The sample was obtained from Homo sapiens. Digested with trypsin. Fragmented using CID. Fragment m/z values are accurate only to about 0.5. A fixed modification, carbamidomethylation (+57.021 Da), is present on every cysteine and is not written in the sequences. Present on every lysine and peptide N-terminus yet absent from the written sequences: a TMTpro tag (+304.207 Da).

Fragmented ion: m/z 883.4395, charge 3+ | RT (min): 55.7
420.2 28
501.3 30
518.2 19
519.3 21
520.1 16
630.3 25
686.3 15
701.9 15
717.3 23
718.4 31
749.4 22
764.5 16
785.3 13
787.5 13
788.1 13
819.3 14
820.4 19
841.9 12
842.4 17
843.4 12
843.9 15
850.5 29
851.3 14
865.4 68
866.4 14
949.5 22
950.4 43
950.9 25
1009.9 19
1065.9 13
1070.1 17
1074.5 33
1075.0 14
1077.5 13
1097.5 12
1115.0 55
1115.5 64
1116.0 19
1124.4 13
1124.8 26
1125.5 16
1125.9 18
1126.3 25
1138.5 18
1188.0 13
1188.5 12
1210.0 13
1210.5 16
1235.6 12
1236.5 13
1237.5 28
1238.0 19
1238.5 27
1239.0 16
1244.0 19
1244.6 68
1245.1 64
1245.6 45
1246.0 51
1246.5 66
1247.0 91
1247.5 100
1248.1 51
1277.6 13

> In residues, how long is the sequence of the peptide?
Length: 20 residues.

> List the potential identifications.
DVTEAEQAEEQARQEEQVVR - 99%

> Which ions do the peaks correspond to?
1115.5 (y19++), 950.4 (y16++), 1074.5 (b16++), 501.3 (y4), 850.5 (y14++), 420.2 (b1), 1237.5 (b19++), 630.3 (y5), 749.4 (b4), 949.5 (b6), 519.3 (b2), 820.4 (b5), 1009.9 (b15++), 1138.5 (b17++), 686.3 (y11++), 1077.5 (b7), 1277.6 (b9), 1188.0 (b18++)

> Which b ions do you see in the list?
b1, b2, b4, b5, b6, b7, b9, b15, b16, b17, b18 and b19.